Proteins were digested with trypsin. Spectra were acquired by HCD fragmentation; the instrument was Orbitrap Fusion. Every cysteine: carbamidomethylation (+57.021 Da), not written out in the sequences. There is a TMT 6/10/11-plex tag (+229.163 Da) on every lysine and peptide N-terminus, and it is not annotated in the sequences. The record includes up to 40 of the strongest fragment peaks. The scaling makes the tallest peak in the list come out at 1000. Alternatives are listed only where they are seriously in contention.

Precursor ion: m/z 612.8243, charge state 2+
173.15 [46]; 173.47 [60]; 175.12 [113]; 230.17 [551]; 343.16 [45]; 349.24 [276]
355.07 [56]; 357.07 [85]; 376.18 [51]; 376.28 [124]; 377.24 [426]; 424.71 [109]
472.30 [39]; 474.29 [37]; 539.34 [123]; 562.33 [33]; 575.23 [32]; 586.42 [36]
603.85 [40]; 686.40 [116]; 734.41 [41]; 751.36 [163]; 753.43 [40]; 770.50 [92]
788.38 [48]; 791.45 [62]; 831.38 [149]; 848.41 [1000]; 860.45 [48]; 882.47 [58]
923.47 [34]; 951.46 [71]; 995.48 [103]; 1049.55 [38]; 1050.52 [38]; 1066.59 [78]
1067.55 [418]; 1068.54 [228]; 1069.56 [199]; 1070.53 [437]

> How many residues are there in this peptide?
Residues: 8.

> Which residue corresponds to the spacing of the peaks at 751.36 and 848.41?
A difference of 97.05 is observed; it matches proline (P), residue mass 97.05.

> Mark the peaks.
y1 +R (175.12), y6 (751.36), y6++ (376.18), y7 +P (848.41), y7++ (424.71), b1 +F (377.24), b2 +P (474.29), b4 +PY (734.41), b6 +GC (951.46), b7 +V (1050.52), y7-NH3 (831.38), a1 (349.24), a6 (923.47), int. PPYGC (575.23), cleaved tag (230.17)

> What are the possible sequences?
FPPYGCVR
Confidence: 0.98

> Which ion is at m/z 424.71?
Identity of m/z 424.71: y7++ - the last 7 residues (PPYGCVR), charge 2+.

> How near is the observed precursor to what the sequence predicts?
A theoretical m/z of 612.8235 puts the error at +1.3 ppm.

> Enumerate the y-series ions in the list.
y1, y6 and y7.